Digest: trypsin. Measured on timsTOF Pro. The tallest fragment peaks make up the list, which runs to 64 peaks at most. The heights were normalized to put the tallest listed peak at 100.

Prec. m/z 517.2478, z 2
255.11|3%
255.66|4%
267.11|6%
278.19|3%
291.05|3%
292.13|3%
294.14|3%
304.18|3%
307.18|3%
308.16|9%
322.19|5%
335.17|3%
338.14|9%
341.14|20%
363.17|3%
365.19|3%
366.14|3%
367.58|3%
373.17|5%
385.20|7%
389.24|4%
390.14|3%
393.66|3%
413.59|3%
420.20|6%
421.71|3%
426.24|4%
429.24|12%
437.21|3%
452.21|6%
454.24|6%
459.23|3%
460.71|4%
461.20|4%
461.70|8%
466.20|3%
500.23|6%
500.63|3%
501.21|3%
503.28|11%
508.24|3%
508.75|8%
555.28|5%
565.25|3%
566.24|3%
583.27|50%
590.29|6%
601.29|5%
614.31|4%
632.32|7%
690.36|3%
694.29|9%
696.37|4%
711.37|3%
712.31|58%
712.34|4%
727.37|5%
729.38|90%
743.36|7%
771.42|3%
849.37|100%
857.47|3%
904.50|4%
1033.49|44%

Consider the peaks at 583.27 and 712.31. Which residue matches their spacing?
The residue mass of glutamate (E) is 129.04, which matches the gap of 129.04.

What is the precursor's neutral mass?
Computed: 1032.481 Da. Method: (m/z − 1.00728) × 2.

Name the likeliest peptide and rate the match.
LAHEYMNR - 99%

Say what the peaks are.
420.20 is y3, 583.27 is y4, 292.13 is y4²⁺, 712.31 is y5, 849.37 is y6, 460.71 is y7²⁺, 322.19 is b3, 373.17 is b6²⁺, 565.25 is y4-H2O, 566.24 is y4-NH3, 694.29 is y5-H2O, 304.18 is b3-H2O, 508.24 is parent-H2O²⁺, 1033.49 is parent, 501.21 is internal AHEY

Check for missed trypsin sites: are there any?
No.